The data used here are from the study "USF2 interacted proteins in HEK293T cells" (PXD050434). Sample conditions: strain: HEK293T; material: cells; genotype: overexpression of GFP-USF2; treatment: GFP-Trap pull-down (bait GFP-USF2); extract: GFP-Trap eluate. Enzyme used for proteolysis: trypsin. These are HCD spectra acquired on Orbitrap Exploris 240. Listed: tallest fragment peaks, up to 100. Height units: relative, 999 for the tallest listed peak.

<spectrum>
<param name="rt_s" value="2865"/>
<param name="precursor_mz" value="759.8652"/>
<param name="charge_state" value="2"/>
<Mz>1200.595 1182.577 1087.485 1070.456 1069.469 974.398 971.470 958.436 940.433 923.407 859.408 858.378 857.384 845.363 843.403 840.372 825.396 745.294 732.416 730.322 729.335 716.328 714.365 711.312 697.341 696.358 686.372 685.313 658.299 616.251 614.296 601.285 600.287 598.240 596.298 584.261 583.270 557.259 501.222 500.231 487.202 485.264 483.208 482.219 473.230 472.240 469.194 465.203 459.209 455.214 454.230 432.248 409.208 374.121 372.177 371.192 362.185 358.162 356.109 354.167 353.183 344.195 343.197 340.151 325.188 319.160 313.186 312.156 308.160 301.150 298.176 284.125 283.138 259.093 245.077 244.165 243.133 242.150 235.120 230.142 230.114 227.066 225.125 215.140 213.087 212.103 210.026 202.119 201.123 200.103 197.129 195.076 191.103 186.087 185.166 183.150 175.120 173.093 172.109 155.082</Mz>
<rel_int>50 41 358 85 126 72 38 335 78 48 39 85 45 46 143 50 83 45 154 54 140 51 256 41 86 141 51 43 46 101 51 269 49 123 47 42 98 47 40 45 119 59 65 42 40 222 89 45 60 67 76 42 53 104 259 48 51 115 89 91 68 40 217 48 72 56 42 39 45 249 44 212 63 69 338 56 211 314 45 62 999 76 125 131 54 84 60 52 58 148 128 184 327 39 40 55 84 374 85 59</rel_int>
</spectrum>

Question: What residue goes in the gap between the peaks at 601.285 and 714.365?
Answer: That is a gap of 113.080, so it matches leucine or isoleucine (L/I) (residue mass 113.084).

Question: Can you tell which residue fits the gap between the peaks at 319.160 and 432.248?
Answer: Measured gap 113.088 versus residue mass 113.084: a match to leucine or isoleucine (L/I).

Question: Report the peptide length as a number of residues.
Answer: Peptide length = 13 residues.

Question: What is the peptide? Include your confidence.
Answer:
#1 TQLEELEDELQAT [99%]

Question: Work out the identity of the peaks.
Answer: 172.11 = int(QA-CO), 173.09 = y2-H2O, 191.10 = y2, 200.10 = int(QA), 202.12 = a2, 212.10 = b2-H2O, 213.09 = b2-NH3, 215.14 = int(LE-CO), 225.13 = int(LE-H2O), 227.07 = int(ED-H2O), 230.11 = b2, 242.15 = int(QL), 243.13 = int(LE), 245.08 = int(ED), 259.09 = int(EE), 301.15 = y3-H2O, 313.19 = int(LQA), 319.16 = y3, 325.19 = b3-H2O, 340.15 = int(LED-H2O), 343.20 = b3, 353.18 = int(QLE-H2O), 354.17 = int(LEE-H2O), 356.11 = int(EDE-H2O), 358.16 = int(LED), 371.19 = int(QLE), 372.18 = int(LEE), 374.12 = int(EDE), 432.25 = y4, 454.23 = b4-H2O, 455.21 = b4-NH3, 472.24 = b4, 487.20 = int(ELED), 500.23 = int(QLEE), 501.22 = int(EELE), 583.27 = b5-H2O, 584.26 = b5-NH3, 601.29 = b5, 658.30 = y6-H2O, 686.37 = a6, 696.36 = b6-H2O, 697.34 = b6-NH3, 714.37 = b6, 825.40 = b7-H2O, 843.40 = b7, 940.43 = b8-H2O, 958.44 = b8, 1069.47 = b9-H2O, 1070.46 = b9-NH3, 1087.49 = b9

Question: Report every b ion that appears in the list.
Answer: b2, b3, b4, b5, b6, b7, b8 and b9.

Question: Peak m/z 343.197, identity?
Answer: Identity of m/z 343.197: b3 - the first 3 residues (TQL), charge 1+.

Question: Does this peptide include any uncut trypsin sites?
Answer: Zero.

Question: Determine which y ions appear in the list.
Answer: y2, y3 and y4.